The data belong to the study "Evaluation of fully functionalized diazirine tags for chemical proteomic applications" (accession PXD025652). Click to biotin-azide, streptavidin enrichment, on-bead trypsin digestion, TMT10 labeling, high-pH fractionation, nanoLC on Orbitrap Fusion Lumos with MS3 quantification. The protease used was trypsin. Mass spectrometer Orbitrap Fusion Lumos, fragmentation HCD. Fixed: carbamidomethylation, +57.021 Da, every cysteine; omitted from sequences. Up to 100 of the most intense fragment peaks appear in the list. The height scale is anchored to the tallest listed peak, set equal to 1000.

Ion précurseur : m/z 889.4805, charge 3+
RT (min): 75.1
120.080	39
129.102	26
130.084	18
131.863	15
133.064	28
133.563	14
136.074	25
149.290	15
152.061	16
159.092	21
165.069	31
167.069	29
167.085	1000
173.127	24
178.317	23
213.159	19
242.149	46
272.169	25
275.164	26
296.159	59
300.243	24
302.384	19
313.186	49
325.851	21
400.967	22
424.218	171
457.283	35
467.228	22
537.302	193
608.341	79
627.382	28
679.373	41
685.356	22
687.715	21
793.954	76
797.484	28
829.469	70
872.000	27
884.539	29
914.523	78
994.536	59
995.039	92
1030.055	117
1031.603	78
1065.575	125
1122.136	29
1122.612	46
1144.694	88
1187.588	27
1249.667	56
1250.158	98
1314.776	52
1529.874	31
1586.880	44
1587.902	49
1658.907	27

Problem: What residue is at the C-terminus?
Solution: Arginine, i.e. R.

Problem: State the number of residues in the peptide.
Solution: Residues: 28.

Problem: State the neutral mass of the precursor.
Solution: By the relation M = (m/z − 1.00728) × 3, M is 2665.420 Da.

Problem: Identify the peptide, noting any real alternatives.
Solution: {"(pyro)-QALQLAACGLAGGSAAVLFSAVAVGKPR": "near certain, 99%"}

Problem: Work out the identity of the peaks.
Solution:
- 120.080: imm(F)
- 213.159: int. VL
- 242.149: int. LQ
- 272.169: y2
- 296.159: b3
- 313.186: int. ALQ
- 424.218: b4
- 457.283: y4
- 537.302: b5
- 608.341: b6
- 627.382: y6
- 679.373: b7
- 793.954: y17 2+
- 797.484: y8
- 829.469: y18 2+
- 884.539: y9
- 914.523: y20 2+
- 994.536: y21 2+
- 995.039: y21 2+ isotope
- 1030.055: y22 2+
- 1031.603: y10
- 1065.575: y23 2+
- 1122.136: y24 2+
- 1144.694: y11
- 1314.776: y13
- 1529.874: y16
- 1586.880: y17